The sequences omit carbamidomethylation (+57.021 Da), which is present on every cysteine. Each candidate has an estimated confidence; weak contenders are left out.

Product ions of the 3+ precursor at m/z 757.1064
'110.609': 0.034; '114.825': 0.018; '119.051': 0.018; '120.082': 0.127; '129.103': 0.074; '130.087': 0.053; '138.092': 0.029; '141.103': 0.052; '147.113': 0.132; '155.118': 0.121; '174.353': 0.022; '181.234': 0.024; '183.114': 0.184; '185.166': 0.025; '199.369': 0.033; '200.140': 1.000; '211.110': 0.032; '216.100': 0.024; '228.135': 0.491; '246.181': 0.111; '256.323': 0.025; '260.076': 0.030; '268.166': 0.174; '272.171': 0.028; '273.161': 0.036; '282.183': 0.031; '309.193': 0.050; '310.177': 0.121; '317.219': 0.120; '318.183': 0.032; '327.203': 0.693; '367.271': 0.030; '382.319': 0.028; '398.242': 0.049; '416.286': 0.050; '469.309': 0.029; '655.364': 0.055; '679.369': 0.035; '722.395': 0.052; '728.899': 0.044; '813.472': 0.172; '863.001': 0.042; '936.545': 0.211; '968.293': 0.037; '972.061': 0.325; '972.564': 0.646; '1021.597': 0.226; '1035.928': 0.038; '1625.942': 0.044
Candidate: NLVAFVSQEAGNRAVLLAVAVK
Confidence: 90%
Mods: none | Monoisotopic mass: 2268.2954 Da | Bonds covered: 9 of 21 | Protein match: Proteasome assembly chaperone 3 (PSMG3, Q9BT73)
Assignments: 147.11 (y1), 246.18 (y2), 317.22 (y3), 416.29 (y4), 1625.94 (y16), 813.47 (y16++), 863.00 (y17++), 936.55 (y18++), 972.06 (y19++), 1021.60 (y20++), 228.14 (b2), 327.20 (b3), 398.24 (b4), 129.10 (y1-H2O), 130.09 (y1-NH3), 211.11 (b2-NH3), 309.19 (b3-H2O), 310.18 (b3-NH3), 200.14 (a2), 216.10 (int. SQ), 318.18 (int. VAF), 120.08 (immonium F), 972.56 (y19++ isotope)

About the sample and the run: The sample was taken from Homo sapiens. Proteolytic enzyme: trypsin. MS2 fragmentation method: HCD.